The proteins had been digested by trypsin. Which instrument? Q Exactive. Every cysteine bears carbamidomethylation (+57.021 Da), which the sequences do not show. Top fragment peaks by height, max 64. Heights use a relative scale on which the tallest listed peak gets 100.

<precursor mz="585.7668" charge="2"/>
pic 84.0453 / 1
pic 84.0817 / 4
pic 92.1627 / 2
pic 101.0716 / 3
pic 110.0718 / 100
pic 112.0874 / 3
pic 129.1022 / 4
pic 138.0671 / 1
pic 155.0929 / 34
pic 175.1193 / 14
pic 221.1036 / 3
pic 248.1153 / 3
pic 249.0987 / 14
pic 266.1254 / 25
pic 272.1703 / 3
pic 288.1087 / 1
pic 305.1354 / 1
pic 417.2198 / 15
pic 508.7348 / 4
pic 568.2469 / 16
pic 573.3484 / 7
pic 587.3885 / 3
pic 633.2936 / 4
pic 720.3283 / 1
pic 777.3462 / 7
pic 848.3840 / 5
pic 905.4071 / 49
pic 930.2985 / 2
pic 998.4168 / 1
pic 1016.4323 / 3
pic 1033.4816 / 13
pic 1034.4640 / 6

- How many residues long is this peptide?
  12 residues.

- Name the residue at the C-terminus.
  Arginine, i.e. R.

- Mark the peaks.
  175.12	y1
417.22	y4
633.29	y6
720.33	y7
777.35	y8
848.38	y9
905.41	y10
266.13	b2
1016.43	y11-NH3
248.12	b2-H2O
249.10	b2-NH3
305.14	b3-H2O
84.05	imm E-H2O
101.07	imm Q
110.07	imm H
112.09	imm R-NH3

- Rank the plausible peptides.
  HQGAGSSEAGNR
Assignment confidence: confident

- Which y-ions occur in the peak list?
  y1, y4, y6, y7, y8, y9 and y10.

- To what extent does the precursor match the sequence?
  The calculated m/z equals 585.7660; accordingly, the error equals +1.4 ppm.

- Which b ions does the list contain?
  b2.

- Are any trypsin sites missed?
  There are none.